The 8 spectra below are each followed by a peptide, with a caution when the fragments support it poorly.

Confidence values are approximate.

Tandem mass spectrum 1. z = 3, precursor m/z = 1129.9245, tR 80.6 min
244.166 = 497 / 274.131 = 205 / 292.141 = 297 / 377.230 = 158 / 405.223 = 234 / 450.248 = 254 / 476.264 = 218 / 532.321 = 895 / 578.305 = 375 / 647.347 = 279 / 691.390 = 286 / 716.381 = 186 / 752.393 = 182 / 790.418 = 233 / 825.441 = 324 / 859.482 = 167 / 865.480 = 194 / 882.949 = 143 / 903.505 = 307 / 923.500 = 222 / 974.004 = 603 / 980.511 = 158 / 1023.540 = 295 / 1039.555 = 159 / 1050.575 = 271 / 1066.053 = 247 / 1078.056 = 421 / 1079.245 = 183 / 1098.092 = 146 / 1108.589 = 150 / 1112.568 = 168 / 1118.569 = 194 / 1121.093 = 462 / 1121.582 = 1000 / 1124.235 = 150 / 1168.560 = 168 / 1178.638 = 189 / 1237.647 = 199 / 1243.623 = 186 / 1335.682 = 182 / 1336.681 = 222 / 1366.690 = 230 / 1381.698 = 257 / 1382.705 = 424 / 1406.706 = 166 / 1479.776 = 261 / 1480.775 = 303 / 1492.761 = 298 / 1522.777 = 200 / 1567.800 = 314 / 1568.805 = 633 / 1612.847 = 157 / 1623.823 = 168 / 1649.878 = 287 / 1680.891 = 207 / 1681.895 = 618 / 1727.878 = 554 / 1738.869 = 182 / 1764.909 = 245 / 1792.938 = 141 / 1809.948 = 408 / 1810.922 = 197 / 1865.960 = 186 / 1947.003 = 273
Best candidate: GPHLANSILFQSSGLTN[Deamidated]GIIEEKDIHEELPK
Est. probability: 99%
Error: +4.7 ppm; Intensity explained: 34%; Protein match: Guanine nucleotide-binding protein-like 3 (GNL3, Q9BVP2); Measured neutral mass: 3386.752 Da
Ion assignments: 244.166 (y2 +PK); 752.393 (y6); 865.480 (y7 +I); 980.511 (y8 +D); 1108.589 (y9 +K); 1237.647 (y10 +E); 1366.690 (y11 +E); 1479.776 (y12 +I); 1649.878 (y14 +GI); 825.441 (y14++); 1764.909 (y15 +N[Deamidated]); 882.949 (y15++); 1865.960 (y16 +T); 292.141 (b3 +GPH); 405.223 (b4 +L); 476.264 (b5 +A); 790.418 (b8 +NSI); 903.505 (b9 +L); 1050.575 (b10 +F); 1178.638 (b11 +Q); 1738.869 (b17); 274.131 (b3-H2O); 1335.682 (b13-NH3); 377.230 (a4); 1124.235 (p-NH3+++); 1336.681 (b13-NH3 isotope); 1480.775 (y12 isotope)

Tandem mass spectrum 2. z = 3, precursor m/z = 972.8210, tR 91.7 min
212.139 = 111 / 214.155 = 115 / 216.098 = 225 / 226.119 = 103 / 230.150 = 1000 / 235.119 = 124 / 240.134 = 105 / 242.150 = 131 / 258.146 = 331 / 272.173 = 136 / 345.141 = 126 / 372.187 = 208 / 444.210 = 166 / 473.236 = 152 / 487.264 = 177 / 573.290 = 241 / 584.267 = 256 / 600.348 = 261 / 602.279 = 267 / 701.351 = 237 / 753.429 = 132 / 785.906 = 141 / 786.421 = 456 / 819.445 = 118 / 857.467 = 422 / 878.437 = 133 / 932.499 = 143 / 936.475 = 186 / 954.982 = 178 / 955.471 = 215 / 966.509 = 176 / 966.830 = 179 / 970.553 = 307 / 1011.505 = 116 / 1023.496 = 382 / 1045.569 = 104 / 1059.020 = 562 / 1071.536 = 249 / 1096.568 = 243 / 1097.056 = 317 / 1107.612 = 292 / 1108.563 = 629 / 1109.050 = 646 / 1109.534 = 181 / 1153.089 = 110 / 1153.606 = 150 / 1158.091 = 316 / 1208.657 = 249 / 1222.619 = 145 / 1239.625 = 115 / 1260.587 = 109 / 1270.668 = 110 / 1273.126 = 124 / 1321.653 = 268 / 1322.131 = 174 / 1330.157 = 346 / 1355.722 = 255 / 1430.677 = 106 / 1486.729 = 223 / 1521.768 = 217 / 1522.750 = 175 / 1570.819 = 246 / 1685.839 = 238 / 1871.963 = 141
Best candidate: [Carbamidomethyl]-SINTEVVAC[Propionamide]SVDSQFTHLAWINTPR
Est. probability: 70%
Measured neutral mass: 2915.441 Da
Ion assignments: 272.173 (y2 +PR); 487.264 (y4 +NT); 600.348 (y5 +I); 786.421 (y6 +W); 857.467 (y7 +A); 970.553 (y8 +L); 1107.612 (y9 +H); 1208.657 (y10 +T); 1355.722 (y11 +F); 1570.819 (y13 +SQ); 785.906 (y13++); 1685.839 (y14 +D); 1871.963 (y16 +SV); 936.475 (y16++); 1023.496 (y17++ +C[Propionamide]); 1059.020 (y18++ +A); 1108.563 (y19++ +V); 1158.091 (y20++ +V); 1222.619 (y21++ +E); 1273.126 (y22++ +T); 1330.157 (y23++ +N); 258.146 (b2 +[Carbamidomethyl]-SI); 372.187 (b3 +N); 473.236 (b4 +T); 602.279 (b5 +E); 701.351 (b6 +V); 1321.653 (y23-NH3++); 240.134 (b2-H2O); 584.267 (b5-H2O); 230.150 (a2); 966.830 (p-H2O+++); 216.098 (NT internal); 345.141 (NTE internal); 444.210 (NTEV internal)

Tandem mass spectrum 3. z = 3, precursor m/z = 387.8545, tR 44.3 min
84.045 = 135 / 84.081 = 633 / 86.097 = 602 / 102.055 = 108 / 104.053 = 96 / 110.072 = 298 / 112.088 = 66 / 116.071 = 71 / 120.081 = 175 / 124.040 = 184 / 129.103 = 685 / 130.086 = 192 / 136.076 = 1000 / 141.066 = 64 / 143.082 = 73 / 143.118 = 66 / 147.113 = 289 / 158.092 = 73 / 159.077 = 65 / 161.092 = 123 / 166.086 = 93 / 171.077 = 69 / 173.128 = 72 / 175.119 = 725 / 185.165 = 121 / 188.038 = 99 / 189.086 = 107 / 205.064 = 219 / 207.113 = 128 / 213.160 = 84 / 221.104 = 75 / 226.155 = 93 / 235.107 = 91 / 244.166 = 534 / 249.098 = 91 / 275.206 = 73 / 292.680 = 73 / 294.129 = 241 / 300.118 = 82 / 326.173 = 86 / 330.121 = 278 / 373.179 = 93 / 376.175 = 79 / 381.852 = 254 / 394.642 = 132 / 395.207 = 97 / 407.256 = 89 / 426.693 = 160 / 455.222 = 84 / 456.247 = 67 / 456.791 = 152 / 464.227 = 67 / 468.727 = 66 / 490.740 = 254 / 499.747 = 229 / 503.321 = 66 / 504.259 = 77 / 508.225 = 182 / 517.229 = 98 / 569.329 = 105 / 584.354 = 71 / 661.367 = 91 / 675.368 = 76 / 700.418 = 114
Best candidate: YALTGDEVKK and a calcium ion in place of two protons (+37.947 Da), position not fixed by the fragments
Est. probability: 90%
Measured neutral mass: 1160.542 Da
Ion assignments: 147.113 (y1 +K); 275.206 (y2 +K); 503.321 (y4 +EV); 464.227 (y8++); 499.747 (y9++ +A); 235.107 (b2 +YA); 508.225 (b9++); 129.103 (y1-H2O); 130.086 (y1-NH3); 455.222 (y8-H2O++); 490.740 (y9-H2O++); 207.113 (a2); 381.852 (p-H2O+++); 84.045 (imm. E-H2O); 84.081 (imm. K-NH3); 86.097 (imm. L/I); 102.055 (imm. E); 136.076 (imm. Y)

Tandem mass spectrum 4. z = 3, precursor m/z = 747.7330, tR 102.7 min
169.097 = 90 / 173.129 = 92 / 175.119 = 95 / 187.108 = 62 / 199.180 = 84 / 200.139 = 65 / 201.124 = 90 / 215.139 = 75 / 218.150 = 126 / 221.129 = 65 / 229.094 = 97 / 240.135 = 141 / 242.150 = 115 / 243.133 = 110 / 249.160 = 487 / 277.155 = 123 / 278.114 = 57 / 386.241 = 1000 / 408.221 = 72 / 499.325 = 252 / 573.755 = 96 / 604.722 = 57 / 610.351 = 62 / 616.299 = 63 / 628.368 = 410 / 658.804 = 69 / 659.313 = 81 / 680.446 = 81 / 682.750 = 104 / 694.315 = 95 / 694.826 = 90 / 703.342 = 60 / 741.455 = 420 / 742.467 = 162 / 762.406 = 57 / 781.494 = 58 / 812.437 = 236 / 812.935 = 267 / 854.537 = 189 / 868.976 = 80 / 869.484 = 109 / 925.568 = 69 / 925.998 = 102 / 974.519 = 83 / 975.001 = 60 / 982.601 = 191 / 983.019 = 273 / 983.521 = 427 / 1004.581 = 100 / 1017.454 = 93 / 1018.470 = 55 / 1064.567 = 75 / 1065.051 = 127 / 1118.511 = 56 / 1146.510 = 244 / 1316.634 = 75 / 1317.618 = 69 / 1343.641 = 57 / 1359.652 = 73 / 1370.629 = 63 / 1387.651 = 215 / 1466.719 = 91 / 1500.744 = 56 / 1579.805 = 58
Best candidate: LYNNITFEELGALLEIPAAK with a sodium ion in place of a proton (+21.982 Da); the site is not settled
Est. probability: 90%
Protein match: COP9 signalosome complex subunit 4 (COPS4, Q9BT78); Measured neutral mass: 2240.177 Da
Ion assignments: 218.150 (y2 +AK); 386.241 (y4 +PA); 499.325 (y5 +I); 628.368 (y6 +E); 741.455 (y7 +L); 854.537 (y8 +L); 925.568 (y9 +A); 982.601 (y10 +G); 812.437 (y15++); 868.976 (y16++ +I); 925.998 (y17++ +N); 983.019 (y18++ +N); 277.155 (b2 +LY); 1146.510 (b9); 1387.651 (b12 +LGA); 1500.744 (b13 +L); 200.139 (y2-H2O); 201.124 (y2-NH3); 610.351 (y6-H2O); 1370.629 (b12-NH3); 249.160 (a2); 1118.511 (a9); 1359.652 (a12); 169.097 (PA internal); 215.139 (IT internal); 229.094 (NN internal); 240.135 (PAA internal); 242.150 (LGA internal); 243.133 (EL internal); 278.114 (YN internal); 812.935 (y15++ isotope); 869.484 (y16++ isotope); 983.521 (y18++ isotope)

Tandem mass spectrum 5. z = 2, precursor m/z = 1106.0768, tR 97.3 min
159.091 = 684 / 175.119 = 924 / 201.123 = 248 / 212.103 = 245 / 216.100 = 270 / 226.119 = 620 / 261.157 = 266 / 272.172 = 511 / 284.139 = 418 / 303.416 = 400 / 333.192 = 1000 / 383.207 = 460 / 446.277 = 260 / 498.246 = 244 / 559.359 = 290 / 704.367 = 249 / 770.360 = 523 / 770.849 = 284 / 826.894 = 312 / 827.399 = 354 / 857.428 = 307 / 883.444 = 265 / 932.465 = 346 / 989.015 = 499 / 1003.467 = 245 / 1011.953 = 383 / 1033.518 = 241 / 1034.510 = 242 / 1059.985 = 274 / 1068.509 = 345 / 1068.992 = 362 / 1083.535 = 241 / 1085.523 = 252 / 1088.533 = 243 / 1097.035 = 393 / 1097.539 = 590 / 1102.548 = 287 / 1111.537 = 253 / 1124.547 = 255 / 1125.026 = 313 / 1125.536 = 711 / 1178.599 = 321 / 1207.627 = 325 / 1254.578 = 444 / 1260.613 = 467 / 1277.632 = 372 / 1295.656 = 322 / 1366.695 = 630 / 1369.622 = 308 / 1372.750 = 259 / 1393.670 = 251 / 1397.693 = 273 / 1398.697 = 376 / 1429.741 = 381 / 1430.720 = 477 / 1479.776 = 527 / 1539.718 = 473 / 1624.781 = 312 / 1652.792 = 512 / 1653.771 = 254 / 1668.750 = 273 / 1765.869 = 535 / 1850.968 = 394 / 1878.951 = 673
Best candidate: FSPTGEILASGGDDAVILLWK and a sodium ion in place of a proton (+21.982 Da), position not fixed by the fragments
Est. probability: 40%
Measured neutral mass: 2210.139 Da
Ion assignments: 333.192 (y2 +WK); 446.277 (y3 +L); 559.359 (y4 +L); 1295.656 (y12); 1366.695 (y13 +A); 1479.776 (y14 +L); 989.015 (y19++); 1254.578 (b13); 1539.718 (b16 +DAV); 1652.792 (b17 +I); 1765.869 (b18 +L); 1878.951 (b19 +L); 1277.632 (y12-H2O); 1624.781 (a17); 1097.539 (p-NH3++); 216.100 (ASG internal); 159.091 (imm. W)

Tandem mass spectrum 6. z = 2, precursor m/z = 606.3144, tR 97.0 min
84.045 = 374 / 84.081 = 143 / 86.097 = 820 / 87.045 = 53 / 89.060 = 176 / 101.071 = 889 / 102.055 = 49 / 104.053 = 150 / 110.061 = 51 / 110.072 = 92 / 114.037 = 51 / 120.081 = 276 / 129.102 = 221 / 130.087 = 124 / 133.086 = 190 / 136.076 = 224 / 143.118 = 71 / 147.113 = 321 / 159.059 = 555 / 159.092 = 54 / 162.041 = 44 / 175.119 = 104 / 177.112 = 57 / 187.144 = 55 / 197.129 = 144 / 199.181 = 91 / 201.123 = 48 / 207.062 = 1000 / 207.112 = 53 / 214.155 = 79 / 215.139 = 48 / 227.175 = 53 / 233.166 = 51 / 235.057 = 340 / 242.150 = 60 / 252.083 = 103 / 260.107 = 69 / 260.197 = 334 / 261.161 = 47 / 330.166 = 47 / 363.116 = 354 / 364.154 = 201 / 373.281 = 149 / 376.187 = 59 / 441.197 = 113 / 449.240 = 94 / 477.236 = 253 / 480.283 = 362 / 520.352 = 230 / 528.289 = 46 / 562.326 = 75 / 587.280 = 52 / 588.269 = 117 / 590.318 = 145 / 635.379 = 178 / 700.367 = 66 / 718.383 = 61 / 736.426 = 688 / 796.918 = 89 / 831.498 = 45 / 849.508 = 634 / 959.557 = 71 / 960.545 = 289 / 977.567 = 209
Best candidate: CMQLTDFILK
Est. probability: 99%
Error: +4.3 ppm; Intensity explained: 77%; Protein match: Large ribosomal subunit protein eL14 (RPL14, P50914); Measured neutral mass: 1210.614 Da
Ion assignments: 147.113 (y1 +K); 260.197 (y2 +L); 373.281 (y3 +I); 520.352 (y4 +F); 635.379 (y5 +D); 736.426 (y6 +T); 849.508 (y7 +L); 977.567 (y8 +Q); 235.057 (b2 +CM); 363.116 (b3 +Q); 129.102 (y1-H2O); 130.087 (y1-NH3); 831.498 (y7-H2O); 959.557 (y8-H2O); 960.545 (y8-NH3); 480.283 (y8-H2O++); 207.062 (a2); 187.144 (LT-CO internal); 197.129 (LT-H2O internal); 199.181 (IL-CO internal); 214.155 (QL-CO internal); 215.139 (LT internal); 227.175 (IL internal); 233.166 (FI-CO internal); 242.150 (QL internal); 260.107 (MQ internal); 261.161 (FI internal); 330.166 (LTD internal); 364.154 (TDF internal); 376.187 (DFI internal); 477.236 (LTDF internal); 84.045 (imm. Q-NH3); 84.081 (imm. K-NH3); 86.097 (imm. L/I); 101.071 (imm. Q); 104.053 (imm. M); 120.081 (imm. F)

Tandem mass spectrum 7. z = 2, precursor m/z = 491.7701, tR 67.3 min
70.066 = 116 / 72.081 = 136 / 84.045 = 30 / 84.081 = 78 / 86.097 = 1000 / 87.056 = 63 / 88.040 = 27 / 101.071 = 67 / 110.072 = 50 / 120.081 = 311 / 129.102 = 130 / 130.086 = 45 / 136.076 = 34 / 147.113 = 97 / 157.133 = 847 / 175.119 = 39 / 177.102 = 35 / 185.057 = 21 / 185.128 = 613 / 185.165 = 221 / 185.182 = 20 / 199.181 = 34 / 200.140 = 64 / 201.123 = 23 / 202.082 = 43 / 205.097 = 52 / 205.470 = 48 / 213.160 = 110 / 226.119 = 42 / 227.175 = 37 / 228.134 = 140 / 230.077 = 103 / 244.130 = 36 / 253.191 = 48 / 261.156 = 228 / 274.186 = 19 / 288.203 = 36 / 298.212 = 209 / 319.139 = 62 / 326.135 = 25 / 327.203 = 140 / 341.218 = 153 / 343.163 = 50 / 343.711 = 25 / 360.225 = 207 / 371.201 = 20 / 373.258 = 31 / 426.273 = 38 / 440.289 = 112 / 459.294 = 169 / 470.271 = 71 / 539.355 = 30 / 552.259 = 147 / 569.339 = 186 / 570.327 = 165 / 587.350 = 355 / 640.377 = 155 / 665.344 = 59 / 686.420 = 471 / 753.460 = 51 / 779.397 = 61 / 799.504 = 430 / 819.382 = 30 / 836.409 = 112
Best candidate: NDLAVVD[Dehydrated]VR
Est. probability: 75%
Measured neutral mass: 981.526 Da
Ion assignments: 175.119 (y1 +R); 274.186 (y2 +V); 371.201 (y3 +D[Dehydrated]); 470.271 (y4 +V); 569.339 (y5 +V); 640.377 (y6 +A); 753.460 (y7 +L); 230.077 (b2 +ND); 343.163 (b3 +L); 326.135 (b3-NH3); 87.056 (a1); 202.082 (a2); 72.081 (imm. V); 86.097 (imm. L/I); 88.040 (imm. D)

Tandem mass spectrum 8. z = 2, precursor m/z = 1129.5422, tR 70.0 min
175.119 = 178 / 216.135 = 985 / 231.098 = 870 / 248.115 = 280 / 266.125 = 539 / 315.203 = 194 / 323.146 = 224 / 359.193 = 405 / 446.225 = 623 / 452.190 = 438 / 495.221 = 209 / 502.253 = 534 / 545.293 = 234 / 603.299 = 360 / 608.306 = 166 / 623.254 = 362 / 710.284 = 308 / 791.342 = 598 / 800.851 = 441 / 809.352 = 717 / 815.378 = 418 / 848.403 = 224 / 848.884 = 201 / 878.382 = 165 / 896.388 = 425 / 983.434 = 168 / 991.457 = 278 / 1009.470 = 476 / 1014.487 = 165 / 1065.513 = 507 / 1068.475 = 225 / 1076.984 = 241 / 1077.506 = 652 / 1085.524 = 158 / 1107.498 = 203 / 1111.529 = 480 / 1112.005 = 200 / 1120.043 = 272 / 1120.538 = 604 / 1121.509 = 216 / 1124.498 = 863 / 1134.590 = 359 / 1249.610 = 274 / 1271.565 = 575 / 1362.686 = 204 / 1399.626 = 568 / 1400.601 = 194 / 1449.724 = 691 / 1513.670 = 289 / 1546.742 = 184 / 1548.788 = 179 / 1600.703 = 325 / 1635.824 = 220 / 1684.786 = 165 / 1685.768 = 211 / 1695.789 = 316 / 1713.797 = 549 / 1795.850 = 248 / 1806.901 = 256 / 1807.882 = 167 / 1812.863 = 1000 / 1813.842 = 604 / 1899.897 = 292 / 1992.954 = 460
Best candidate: GAHGEGNSVSLDFQNSLVSKPD
Est. probability: 99%
Error: +3.9 ppm; Intensity explained: 72%; Protein match: Tight junction protein 1 (TJP1, Q07157); Measured neutral mass: 2257.070 Da
Ion assignments: 231.098 (y2 +PD); 359.193 (y3 +K); 446.225 (y4 +S); 545.293 (y5 +V); 1134.590 (y10); 1249.610 (y11 +D); 1362.686 (y12 +L); 1449.724 (y13 +S); 1548.788 (y14 +V); 1635.824 (y15 +S); 1806.901 (y17 +GN); 1992.954 (y19 +GE); 1065.513 (y20++ +H); 266.125 (b3 +GAH); 323.146 (b4 +G); 452.190 (b5 +E); 623.254 (b7 +GN); 710.284 (b8 +S); 809.352 (b9 +V); 896.388 (b10 +S); 1009.470 (b11 +L); 1124.498 (b12 +D); 1271.565 (b13 +F); 1399.626 (b14 +Q); 1513.670 (b15 +N); 1600.703 (b16 +S); 800.851 (b16++); 1713.797 (b17 +L); 1812.863 (b18 +V); 1899.897 (b19 +S); 1014.487 (b20++ +K); 248.115 (b3-H2O); 791.342 (b9-H2O); 878.382 (b10-H2O); 991.457 (b11-H2O); 1695.789 (b17-H2O); 848.884 (b17-NH3++); 1120.538 (p-H2O++); 216.135 (SK internal); 315.203 (VSK internal)

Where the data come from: The sample was sourced from Homo sapiens. Sample conditions: material: anti-Flag immunoprecipitate from whole-cell lysate; extract: Flag affinity pull-down, SDS-PAGE gel bands. The digestion used trypsin. Recorded with HCD fragmentation (instrument: Q Exactive HF).